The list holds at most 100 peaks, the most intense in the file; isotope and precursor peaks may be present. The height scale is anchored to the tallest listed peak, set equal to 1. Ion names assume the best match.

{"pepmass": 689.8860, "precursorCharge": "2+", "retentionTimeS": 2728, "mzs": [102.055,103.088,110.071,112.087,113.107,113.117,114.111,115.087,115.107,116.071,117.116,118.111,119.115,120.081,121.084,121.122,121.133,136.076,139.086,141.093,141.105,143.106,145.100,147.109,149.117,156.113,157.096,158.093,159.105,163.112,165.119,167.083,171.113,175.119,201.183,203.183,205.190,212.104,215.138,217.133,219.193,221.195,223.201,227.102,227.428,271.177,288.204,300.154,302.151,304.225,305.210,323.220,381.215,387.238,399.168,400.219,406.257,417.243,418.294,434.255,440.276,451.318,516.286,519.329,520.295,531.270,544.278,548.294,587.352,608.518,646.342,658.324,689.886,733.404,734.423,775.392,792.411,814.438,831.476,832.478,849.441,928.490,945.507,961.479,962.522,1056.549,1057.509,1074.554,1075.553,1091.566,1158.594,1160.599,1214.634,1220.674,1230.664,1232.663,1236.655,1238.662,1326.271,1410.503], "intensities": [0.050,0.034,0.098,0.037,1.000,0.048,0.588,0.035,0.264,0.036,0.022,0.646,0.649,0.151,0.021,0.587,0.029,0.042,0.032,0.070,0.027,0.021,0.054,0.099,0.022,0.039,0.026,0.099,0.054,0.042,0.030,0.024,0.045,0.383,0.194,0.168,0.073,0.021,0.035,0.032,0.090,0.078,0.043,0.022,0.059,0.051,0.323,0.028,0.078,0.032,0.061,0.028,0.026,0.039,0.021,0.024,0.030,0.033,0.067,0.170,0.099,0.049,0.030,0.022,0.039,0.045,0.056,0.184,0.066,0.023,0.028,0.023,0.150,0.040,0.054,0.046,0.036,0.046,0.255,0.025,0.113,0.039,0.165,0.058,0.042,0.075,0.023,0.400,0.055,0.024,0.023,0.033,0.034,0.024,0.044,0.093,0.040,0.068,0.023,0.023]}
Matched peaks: 113.107 is reporter | 119.115 is reporter | 118.111 is reporter | 114.111 is reporter | 121.122 is reporter | 1074.554 is b7-NH3 | 175.119 is y1 | 288.204 is y2 | 115.107 is reporter | 831.476 is y7 | 548.294 is b2 | 434.255 is b1 | 945.507 is y8 | 689.886 is precursor^2 | 849.441 is b5 | 158.093 is y1-NH3 | 302.151 is internal PFG | 587.352 is y5 | 305.210 is cleaved tag | 544.278 is internal PFGIE | 1075.553 is b7-NH3 M+1 | 734.423 is y6 | 271.177 is y2-NH3 | 102.055 is imm E | 113.117 is reporter | 775.392 is b4-NH3 | 814.438 is y7-NH3 | 171.113 is internal GI | 531.270 is b2-NH3 | 962.522 is b6 | 520.295 is a2 | 928.490 is y8-NH3 | 112.087 is imm R-NH3 | 792.411 is b4 | 417.243 is y3 | 406.257 is a1 | 300.154 is internal GIE | 832.478 is y7 M+1 | 1091.566 is b7 | 400.219 is y3-NH3 | 117.116 is reporter | 212.104 is internal NP
Best hit: (itraq8)-ENPFGIEIR - 99%
Bonds covered: 8 of 8; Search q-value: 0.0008

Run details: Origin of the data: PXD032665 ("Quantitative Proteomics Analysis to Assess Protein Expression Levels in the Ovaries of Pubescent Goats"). Sample origin: Capra hircus. Recorded for this sample: strain: Anhui white goat; material: ovary; itraq mix: prepubertal and pubertal ovaries. The digestion used trypsin. Mass spectrometer: Q Exactive HF.